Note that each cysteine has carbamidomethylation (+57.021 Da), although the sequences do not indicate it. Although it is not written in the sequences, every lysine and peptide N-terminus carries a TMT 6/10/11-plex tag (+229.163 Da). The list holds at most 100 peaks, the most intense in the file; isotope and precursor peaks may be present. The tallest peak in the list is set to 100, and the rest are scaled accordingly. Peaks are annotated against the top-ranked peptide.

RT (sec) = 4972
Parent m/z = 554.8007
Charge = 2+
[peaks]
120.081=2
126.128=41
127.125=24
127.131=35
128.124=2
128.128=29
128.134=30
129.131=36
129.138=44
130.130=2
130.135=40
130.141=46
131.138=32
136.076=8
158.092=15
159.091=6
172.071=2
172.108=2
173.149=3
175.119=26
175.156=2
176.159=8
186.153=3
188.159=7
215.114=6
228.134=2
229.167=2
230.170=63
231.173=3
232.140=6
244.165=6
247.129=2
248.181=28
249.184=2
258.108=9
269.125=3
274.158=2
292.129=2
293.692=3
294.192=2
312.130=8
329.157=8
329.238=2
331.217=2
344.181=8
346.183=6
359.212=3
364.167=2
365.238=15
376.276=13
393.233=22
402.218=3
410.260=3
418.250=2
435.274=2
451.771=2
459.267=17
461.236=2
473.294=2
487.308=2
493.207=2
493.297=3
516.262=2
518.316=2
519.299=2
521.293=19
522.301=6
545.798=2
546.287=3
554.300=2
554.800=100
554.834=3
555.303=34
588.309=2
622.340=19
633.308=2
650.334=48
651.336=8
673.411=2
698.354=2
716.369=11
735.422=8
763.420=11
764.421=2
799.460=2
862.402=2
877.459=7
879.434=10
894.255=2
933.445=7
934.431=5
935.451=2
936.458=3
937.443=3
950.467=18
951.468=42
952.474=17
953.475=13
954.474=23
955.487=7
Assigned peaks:
| m/z | ion |
|---|---|
| 126.128 | reporter ion |
| 127.125 | reporter ion |
| 127.131 | reporter ion |
| 128.124 | reporter ion |
| 128.128 | reporter ion |
| 128.134 | reporter ion |
| 129.131 | reporter ion |
| 129.138 | reporter ion |
| 130.130 | reporter ion |
| 130.135 | reporter ion |
| 130.141 | reporter ion |
| 131.138 | reporter ion |
| 136.076 | immonium Y |
| 158.092 | y1-NH3+ |
| 172.071 | int NG |
| 175.119 | y1+ |
| 215.114 | y2-NH3+ |
| 228.134 | int IN |
| 230.170 | cleaved tag |
| 231.173 | cleaved tag isotope |
| 232.140 | y2+ |
| 258.108 | int QE |
| 329.157 | y3-NH3+ |
| 346.183 | y3+ |
| 365.238 | a1+ |
| 393.233 | b1+ |
| 459.267 | y4+ |
| 493.297 | a2+ |
| 521.293 | b2+ |
| 522.301 | b2+ isotope |
| 545.798 | prec-H2O++ |
| 546.287 | prec-NH3++ |
| 554.800 | prec++ |
| 555.303 | prec++ isotope |
| 588.309 | y5+ |
| 622.340 | a3+ |
| 633.308 | b3-NH3+ |
| 650.334 | b3+ |
| 651.336 | b3+ isotope |
| 698.354 | y6-H2O+ |
| 716.369 | y6+ |
| 735.422 | a4+ |
| 763.420 | b4+ |
| 764.421 | b4+ isotope |
| 877.459 | b5+ |
Suggested sequence: YQEINGR
ID confidence: 0.99
Modified residues: only the fixed ones
Monoisotopic mass: 1107.5876 Da
Precursor mass error: -0.6 ppm
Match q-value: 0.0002
Source protein: Phospholipid-transporting ATPase IF (ATP11B, Q9Y2G3)
Residues: 429-435
Organism: Homo sapiens
Neutral mass: 1107.587 Da
Order taken from the database: none

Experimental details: This one is from Homo sapiens. Sample conditions: material: lung tissue; clinical group: never-smoker lung adenocarcinoma without EGFR or ALK alteration; extract: tryptic peptides, high-pH reversed-phase fraction, global proteome; fraction: 3. The sample was digested using trypsin. These are HCD spectra acquired on Q Exactive.